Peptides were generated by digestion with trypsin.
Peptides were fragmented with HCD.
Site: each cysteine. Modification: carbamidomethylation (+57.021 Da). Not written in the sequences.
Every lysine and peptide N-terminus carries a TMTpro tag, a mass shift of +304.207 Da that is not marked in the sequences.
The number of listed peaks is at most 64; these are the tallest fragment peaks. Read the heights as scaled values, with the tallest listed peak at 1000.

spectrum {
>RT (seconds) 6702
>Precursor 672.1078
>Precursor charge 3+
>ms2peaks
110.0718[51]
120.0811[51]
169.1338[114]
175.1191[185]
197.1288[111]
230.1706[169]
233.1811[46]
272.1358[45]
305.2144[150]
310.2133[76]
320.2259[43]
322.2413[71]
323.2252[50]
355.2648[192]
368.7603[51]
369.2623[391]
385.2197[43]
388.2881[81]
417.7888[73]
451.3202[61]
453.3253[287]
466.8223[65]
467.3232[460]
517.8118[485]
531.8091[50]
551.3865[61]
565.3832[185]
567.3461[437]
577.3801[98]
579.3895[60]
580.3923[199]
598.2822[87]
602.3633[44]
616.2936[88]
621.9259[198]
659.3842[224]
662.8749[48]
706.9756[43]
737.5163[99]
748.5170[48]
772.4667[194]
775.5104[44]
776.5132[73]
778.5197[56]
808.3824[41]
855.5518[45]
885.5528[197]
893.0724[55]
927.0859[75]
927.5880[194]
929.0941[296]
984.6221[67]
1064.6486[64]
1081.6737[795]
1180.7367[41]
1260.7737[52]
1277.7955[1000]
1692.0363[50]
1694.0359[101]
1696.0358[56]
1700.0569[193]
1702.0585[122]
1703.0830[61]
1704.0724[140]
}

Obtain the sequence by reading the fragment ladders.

Charge 3+ and m/z 672.1078 put the neutral mass of the precursor at 2013.302 Da.

y ladder as read from the C-terminus, with water plus a proton (19.018) as the base:
y1 175.1191: +156.1013 = R
y? 602.3633: +427.2442 = a stretch that the mass alone does not identify
y? 659.3842: +57.0209 = G
y? 772.4667: +113.0825 = L/I
y? 885.5528: +113.0861 = L/I
y? 984.6221: +99.0693 = V
y? 1081.6737: +97.0516 = P
y? 1180.7367: +99.0630 = V
y? 1277.7955: +97.0588 = P
Going from the last y ion to the whole peptide (MH+): 736.51 = K(+304.21) with the terminal +304.21

Together the steps give KPVPVLLG[gap 427.2442]R, with each open stretch written as its mass. Each L may be isoleucine.

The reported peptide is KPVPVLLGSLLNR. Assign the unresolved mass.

427.2442: SLLN, 427.243 by calculation
Calculated mass 2013.296 Da; observed 2013.302 Da.

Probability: 99%
Fragment matches: 175.1191 = y1; 602.3633 = y5; 659.3842 = y6; 772.4667 = y7; 885.5528 = y8; 984.6221 = y9; 1081.6737 = y10; 1180.7367 = y11; 1277.7955 = y12; 737.5163 = b1; 369.2623 = b1++; 417.7888 = b2++; 467.3232 = b3++; 565.3832 = b5++; 621.9259 = b6++; 706.9756 = b8++; 272.1358 = y2-NH3; 385.2197 = y3-NH3; 1064.6486 = y10-NH3; 1260.7737 = y12-NH3; 169.1338 = PV-CO internal; 197.1288 = PV internal; 310.2133 = PVL internal; 305.2144 = intact tag